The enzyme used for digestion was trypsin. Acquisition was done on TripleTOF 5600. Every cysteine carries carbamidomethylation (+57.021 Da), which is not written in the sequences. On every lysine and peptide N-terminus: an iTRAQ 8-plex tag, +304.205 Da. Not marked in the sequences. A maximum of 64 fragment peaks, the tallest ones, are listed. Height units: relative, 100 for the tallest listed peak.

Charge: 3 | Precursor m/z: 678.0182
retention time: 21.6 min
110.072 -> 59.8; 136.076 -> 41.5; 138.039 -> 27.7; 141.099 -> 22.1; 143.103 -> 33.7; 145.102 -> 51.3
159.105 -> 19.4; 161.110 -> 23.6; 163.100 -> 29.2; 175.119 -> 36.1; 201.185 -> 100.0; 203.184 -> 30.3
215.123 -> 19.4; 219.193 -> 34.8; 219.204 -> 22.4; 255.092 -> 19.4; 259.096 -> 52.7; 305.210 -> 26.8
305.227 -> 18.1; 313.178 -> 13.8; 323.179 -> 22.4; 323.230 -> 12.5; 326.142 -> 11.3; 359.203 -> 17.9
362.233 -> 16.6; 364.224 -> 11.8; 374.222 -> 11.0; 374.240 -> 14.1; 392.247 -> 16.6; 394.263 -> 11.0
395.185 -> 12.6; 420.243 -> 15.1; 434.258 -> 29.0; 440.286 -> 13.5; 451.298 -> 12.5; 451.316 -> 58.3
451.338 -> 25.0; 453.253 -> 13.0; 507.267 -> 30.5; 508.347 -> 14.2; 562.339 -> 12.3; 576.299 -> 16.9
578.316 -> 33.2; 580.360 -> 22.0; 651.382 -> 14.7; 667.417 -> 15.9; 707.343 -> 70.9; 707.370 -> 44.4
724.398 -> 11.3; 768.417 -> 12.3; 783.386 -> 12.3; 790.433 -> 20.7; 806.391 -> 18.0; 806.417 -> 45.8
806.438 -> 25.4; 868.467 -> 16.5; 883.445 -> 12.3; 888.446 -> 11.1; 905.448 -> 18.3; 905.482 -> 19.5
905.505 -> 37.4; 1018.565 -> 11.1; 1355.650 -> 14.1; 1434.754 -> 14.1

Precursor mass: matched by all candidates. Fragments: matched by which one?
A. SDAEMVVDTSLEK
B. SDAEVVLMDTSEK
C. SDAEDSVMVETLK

The peptide is SDAEVVLMDTSEK (B).

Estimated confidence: almost certain
Peak identities: y1 at 451.316 | y2 at 580.360 | b1 at 392.247 | b2 at 507.267 | b3 at 578.316 | b4 at 707.343 | b5 at 806.417 | b6 at 905.482 | b7 at 1018.565 | whole tag at 305.210